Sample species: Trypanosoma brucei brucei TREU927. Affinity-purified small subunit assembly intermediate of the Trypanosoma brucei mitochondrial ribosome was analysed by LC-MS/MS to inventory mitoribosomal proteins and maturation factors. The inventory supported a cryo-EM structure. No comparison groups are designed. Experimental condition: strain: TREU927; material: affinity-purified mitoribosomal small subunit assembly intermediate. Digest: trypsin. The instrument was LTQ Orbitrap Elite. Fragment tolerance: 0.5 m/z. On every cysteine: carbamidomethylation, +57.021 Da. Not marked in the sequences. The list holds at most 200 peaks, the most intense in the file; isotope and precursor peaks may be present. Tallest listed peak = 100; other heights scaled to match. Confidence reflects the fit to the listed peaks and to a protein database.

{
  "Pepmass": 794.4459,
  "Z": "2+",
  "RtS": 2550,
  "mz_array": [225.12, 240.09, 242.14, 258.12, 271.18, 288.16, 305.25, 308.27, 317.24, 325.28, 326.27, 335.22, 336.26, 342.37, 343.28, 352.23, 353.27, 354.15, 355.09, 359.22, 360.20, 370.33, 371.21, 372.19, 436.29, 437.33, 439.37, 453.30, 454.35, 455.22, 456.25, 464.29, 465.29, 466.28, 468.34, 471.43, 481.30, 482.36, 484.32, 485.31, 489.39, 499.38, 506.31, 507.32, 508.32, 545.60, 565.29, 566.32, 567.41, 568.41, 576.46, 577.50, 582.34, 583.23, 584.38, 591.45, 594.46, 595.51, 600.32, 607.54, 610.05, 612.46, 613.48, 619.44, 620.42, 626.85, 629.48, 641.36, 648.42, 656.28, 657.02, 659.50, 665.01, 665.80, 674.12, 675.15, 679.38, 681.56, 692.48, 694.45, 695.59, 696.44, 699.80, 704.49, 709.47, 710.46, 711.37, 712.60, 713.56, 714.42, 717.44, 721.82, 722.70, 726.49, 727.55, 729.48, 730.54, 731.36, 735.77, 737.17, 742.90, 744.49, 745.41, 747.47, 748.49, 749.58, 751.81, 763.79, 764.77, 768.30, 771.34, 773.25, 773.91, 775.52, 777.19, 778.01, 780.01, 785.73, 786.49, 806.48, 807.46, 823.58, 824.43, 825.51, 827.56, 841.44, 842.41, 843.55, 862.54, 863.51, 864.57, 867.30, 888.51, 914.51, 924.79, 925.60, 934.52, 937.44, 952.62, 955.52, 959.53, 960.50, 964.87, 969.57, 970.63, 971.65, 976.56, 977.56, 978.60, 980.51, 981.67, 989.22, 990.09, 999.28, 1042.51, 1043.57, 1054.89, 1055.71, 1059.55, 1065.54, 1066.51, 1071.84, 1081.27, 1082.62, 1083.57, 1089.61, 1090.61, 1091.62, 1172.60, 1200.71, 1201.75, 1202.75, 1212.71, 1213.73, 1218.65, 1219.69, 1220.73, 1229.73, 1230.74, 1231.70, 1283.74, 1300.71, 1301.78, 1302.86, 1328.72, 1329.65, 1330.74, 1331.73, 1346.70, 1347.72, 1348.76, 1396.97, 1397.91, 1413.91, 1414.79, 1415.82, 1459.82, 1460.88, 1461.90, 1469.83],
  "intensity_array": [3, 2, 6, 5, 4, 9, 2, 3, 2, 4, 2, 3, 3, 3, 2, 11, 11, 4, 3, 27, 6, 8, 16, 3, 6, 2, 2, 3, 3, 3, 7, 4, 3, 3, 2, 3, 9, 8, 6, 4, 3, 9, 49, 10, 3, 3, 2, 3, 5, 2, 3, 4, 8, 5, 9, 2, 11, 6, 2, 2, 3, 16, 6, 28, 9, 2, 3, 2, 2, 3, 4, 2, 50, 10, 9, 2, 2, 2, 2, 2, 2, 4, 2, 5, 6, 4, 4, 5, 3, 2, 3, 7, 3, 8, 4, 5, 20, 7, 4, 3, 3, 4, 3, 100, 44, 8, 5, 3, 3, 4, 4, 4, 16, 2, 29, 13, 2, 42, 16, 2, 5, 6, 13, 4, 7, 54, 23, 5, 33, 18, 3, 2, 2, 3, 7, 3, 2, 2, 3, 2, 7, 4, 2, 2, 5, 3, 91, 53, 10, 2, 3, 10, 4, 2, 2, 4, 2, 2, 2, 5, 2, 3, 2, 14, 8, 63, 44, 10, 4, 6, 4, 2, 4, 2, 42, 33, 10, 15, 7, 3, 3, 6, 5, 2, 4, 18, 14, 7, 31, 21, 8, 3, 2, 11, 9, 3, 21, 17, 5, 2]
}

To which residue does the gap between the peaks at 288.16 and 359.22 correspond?
The gap is 71.06, which matches alanine (A), residue mass 71.04.

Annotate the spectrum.
* 288.16 = y2 +LR
* 359.22 = y3 +A
* 506.31 = y4 +F
* 619.44 = y5 +L
* 747.47 = y6 +Q
* 862.54 = y7 +D
* 976.56 = y8 +N
* 1089.61 = y9 +L
* 1218.65 = y10 +E
* 1346.70 = y11 +Q
* 674.12 = y11²⁺
* 1459.82 = y12 +L
* 730.54 = y12²⁺
* 242.14 = b2 +KL
* 370.33 = b3 +Q
* 499.38 = b4 +E
* 612.46 = b5 +L
* 726.49 = b6 +N
* 841.44 = b7 +D
* 969.57 = b8 +Q
* 1082.62 = b9 +L
* 1229.73 = b10 +F
* 1300.71 = b11 +A
* 1413.91 = b12 +L
* 271.18 = y2-NH3
* 959.53 = y8-NH3
* 1328.72 = y11-H2O
* 1329.65 = y11-NH3
* 665.01 = y11-H2O²⁺
* 225.12 = b2-NH3
* 352.23 = b3-H2O
* 353.27 = b3-NH3
* 481.30 = b4-H2O
* 594.46 = b5-H2O
* 824.43 = b7-NH3
* 1065.54 = b9-NH3
* 584.38 = a5
* 785.73 = precursor-H2O²⁺
* 360.20 = y3 13C
* 507.32 = y4 13C
* 613.48 = b5 13C
* 620.42 = y5 13C
* 727.55 = b6 13C
* 748.49 = y6 13C
* 825.51 = b7-NH3 13C
* 842.41 = b7 13C
* 863.51 = y7 13C
* 960.50 = y8-NH3 13C
* 977.56 = y8 13C
* 1066.51 = b9-NH3 13C
* 1083.57 = b9 13C
* 1090.61 = y9 13C
* 1219.69 = y10 13C
* 1230.74 = b10 13C
* 1301.78 = b11 13C
* 1330.74 = y11-NH3 13C
* 1347.72 = y11 13C
* 1414.79 = b12 13C
* 1460.88 = y12 13C

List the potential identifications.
{"KLQELNDQLFALR": "confident"}

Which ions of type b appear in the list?
b2, b3, b4, b5, b6, b7, b8, b9, b10, b11 and b12.

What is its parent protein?
C2 domain-containing protein (Tb04.29M18.770, Q583I5), residues 656 to 668.

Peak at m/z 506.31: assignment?
Assignment for m/z 506.31: y4, i.e. the last 4 residues (FALR), charge 1+.